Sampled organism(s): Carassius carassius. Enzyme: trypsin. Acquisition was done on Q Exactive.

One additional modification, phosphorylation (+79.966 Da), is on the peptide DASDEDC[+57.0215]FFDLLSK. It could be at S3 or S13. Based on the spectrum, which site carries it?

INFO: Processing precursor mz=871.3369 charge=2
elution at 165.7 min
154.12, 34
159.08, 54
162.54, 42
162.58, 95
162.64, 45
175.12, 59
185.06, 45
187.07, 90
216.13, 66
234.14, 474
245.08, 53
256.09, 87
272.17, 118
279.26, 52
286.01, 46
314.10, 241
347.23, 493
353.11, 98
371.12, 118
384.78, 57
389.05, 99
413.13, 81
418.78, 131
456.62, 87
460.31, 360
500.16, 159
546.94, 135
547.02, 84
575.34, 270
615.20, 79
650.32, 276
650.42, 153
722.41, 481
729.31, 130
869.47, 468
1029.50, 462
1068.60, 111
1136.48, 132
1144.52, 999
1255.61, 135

What is seen for y3+ at 347.23, y6+ at 722.41 and y9+ at 1144.52 fits S3 and does not fit S13. Assigned site S3: DAS[+79.9663]DEDC[+57.0215]FFDLLSK.

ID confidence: 0.99
Labelled peaks: 159.08 a2+, 187.07 b2+, 216.13 y2-H2O+, 234.14 y2+, 245.08 internal-DE, 256.09 b3-H3PO4+, 347.23 y3+, 371.12 b4-H3PO4+, 460.31 y4+, 500.16 b5-H3PO4+, 575.34 y5+, 615.20 b6-H3PO4+, 722.41 y6+, 729.31 y12-H3PO4++, 869.47 y7+, 1029.50 y8+, 1144.52 y9+